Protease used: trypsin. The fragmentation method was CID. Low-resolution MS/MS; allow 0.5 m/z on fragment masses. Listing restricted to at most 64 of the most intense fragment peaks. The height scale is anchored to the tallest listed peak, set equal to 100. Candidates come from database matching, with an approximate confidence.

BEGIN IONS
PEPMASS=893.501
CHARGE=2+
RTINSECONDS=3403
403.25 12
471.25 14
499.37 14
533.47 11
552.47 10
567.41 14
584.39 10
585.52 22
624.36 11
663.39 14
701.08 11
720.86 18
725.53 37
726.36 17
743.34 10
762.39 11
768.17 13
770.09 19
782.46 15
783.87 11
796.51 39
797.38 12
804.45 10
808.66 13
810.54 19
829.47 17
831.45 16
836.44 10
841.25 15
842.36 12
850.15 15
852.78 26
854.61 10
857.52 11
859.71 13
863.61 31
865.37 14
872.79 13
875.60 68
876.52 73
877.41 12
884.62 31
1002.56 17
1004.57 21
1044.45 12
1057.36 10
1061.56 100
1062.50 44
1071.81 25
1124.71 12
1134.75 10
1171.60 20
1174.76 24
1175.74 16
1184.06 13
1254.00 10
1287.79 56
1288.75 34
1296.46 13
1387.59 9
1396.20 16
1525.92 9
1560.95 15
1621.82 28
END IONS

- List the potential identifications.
  KVTAVLLGENVEGLTDK, probability 0.99

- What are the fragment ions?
  - y5, 533.47
- y8 +NVE, 875.60
- y9 +E, 1004.57
- y10 +G, 1061.56
- y11 +L, 1174.76
- y12 +L, 1287.79
- y16^2+, 829.47
- b5, 499.37
- b7 +LL, 725.53
- b8 +G, 782.46
- b11 +ENV, 1124.71
- y8-H2O, 857.52
- parent-H2O^2+, 884.62
- b7 M+1, 726.36
- y10 M+1, 1062.50
- y11 M+1, 1175.74
- y12 M+1, 1288.75

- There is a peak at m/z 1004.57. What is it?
  That's y9 at m/z 1004.57, in other words the last 9 residues (ENVEGLTDK), charge 1+.